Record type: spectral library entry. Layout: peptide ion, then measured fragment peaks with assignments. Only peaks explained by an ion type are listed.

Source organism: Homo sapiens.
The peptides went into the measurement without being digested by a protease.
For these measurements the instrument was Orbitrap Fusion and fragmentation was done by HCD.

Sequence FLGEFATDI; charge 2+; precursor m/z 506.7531
84.044:2.9 (immonium E-H2O)
86.096:100.0 (immonium L/I)
88.039:8.8 (immonium D)
102.055:2.3 (immonium E)
120.081:59.0 (immonium F)
132.102:56.5 (y1)
143.118:4.2 (internal LG-CO)
145.097:1.7 (internal AT-CO)
155.081:2.6 (internal AT-H2O)
171.113:3.4 (internal LG)
173.092:2.1 (internal AT)
187.071:5.5 (internal GE)
189.087:3.3 (internal TD-CO)
191.118:4.2 (internal FA-CO)
199.071:2.4 (internal TD-H2O)
217.082:12.1 (internal TD)
219.113:7.4 (internal FA)
229.118:5.4 (y2-H2O)
233.165:26.0 (a2)
247.129:42.3 (y2)
249.123:2.6 (internal EF-CO)
261.160:15.1 (b2)
270.109:2.8 (internal ATD-H2O)
277.118:4.2 (internal EF)
288.119:2.1 (internal ATD)
300.156:4.4 (internal LGE)
302.150:3.7 (internal FAT-H2O)
318.181:5.8 (b3)
320.161:2.0 (internal FAT)
330.166:2.2 (y3-H2O)
334.140:11.4 (internal GEF)
348.177:12.2 (y3)
401.204:2.3 (y4-H2O)
405.178:4.6 (internal GEFA)
419.215:4.2 (y4)
429.214:1.9 (b4-H2O)
435.188:4.9 (internal FATD)
447.224:16.1 (b4)
497.748:11.9 (p-H2O++)
548.276:3.1 (y5-H2O)
566.287:8.2 (y5)
576.282:2.3 (b5-H2O)
594.293:9.4 (b5)
637.334:4.0 (a6)
647.318:2.4 (b6-H2O)
665.330:17.4 (b6)
734.336:5.1 (y7-H2O)
738.383:2.7 (a7)
748.367:10.9 (b7-H2O)
752.347:2.6 (y7)
766.377:13.0 (b7)
863.394:5.8 (b8-H2O)
881.404:51.4 (b8)
ID confidence: almost certain